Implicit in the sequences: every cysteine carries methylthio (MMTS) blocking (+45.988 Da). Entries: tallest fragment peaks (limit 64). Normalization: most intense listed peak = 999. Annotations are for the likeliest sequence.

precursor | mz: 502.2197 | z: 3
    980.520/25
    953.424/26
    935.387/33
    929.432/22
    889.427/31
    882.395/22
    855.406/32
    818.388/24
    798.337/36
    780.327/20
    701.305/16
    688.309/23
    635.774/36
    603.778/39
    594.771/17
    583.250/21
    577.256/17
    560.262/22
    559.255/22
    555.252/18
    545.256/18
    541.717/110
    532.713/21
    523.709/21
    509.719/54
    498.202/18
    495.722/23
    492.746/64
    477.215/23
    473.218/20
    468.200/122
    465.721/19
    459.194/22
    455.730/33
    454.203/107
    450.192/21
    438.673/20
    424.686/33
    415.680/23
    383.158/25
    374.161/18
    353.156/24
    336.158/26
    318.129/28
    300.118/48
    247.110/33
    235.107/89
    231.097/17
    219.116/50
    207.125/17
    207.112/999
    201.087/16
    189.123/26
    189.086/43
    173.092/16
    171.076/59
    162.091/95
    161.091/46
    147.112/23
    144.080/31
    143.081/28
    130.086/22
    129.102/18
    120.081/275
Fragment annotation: [(207.112, "a2+"), (120.081, "immonium F"), (235.107, "b2+"), (171.076, "int ST-H2O"), (219.116, "int M[+15.9949]V-CO"), (300.118, "int STE-H2O"), (161.091, "int ST-CO"), (189.086, "int ST"), (603.778, "y12-CH4SO++"), (635.774, "y12++"), (247.110, "int M[+15.9949]V"), (889.427, "y9-CH4SO+"), (318.129, "int STE"), (189.123, "y2+"), (953.424, "y9+"), (336.158, "y3+"), (353.156, "int HSQ"), (818.388, "y8-CH4SO+"), (688.309, "y6+"), (477.215, "y9++"), (882.395, "y8+"), (583.250, "y11-H2O++"), (473.218, "y4+"), (231.097, "int TE"), (173.092, "int EA-CO"), (201.087, "int EA")]
Peptide call: SFSTEAGHSQHM[+15.9949]VA (confidence 80%); anything else (confidence 20%)

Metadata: Origin (species): Marchantia polymorpha. Protease: trypsin. Instrument: Orbitrap Exploris 480 (fragmentation by HCD).